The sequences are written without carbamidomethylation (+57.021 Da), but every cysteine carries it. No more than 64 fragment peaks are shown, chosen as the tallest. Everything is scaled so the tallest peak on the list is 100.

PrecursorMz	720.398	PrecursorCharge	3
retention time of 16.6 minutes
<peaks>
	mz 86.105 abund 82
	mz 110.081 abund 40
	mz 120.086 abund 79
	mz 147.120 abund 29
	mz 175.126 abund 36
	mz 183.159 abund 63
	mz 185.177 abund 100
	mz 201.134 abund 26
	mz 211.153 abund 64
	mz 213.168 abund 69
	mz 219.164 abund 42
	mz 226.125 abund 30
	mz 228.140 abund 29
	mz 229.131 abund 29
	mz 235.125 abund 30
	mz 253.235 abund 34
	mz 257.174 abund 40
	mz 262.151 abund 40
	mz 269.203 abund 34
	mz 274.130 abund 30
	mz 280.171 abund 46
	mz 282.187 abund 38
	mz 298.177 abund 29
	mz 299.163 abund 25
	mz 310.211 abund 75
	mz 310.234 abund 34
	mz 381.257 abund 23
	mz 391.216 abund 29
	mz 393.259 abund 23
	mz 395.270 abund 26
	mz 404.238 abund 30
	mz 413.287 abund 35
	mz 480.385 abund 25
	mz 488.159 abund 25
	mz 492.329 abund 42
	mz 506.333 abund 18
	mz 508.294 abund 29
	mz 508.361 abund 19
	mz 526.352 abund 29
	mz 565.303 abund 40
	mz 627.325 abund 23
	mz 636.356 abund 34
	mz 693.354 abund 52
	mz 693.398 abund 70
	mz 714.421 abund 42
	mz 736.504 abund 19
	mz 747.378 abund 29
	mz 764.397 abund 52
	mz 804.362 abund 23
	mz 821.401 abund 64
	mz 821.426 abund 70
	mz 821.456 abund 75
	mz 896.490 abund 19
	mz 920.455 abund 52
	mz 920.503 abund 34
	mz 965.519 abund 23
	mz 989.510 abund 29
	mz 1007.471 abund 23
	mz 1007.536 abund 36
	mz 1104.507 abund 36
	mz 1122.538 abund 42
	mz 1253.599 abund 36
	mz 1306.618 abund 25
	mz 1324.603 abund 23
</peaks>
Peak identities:
* 508.294 = y4
* 565.303 = y5 +G
* 636.356 = y6 +A
* 693.354 = y7 +G
* 764.397 = y8 +A
* 821.426 = y9 +G
* 920.503 = y10 +V
* 1007.536 = y11 +S
* 1122.538 = y12 +D
* 1253.599 = y13 +M
* 627.325 = y13(2+)
* 1324.603 = y14 +A
* 413.287 = b4
* 526.352 = b5 +L
* 736.504 = b7 +PL
* 404.238 = y3-NH3
* 747.378 = y8-NH3
* 989.510 = y11-H2O
* 1104.507 = y12-H2O
* 1306.618 = y14-H2O
* 965.519 = y20-NH3(2+)
* 395.270 = b4-H2O
* 508.361 = b5-H2O
* 714.421 = parent-H2O(3+)
* 280.171 = SLP-H2O internal
* 298.177 = SLP internal
* 310.211 = PLV internal
* 381.257 = PLVA internal
Best hit: LVLSLPLVAMDSVGAGAGSFVR (high)
PTMs: none
Chemical formula: C97H163N25O28S
Observed mass: 2158.172 Da

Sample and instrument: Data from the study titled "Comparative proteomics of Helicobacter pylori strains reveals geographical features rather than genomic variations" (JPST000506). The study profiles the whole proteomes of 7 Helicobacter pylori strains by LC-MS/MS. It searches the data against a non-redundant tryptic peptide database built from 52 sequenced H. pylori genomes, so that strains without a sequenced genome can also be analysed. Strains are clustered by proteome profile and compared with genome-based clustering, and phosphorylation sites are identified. Conditions of this sample: organism: Helicobacter pylori. Proteolysis was carried out with trypsin.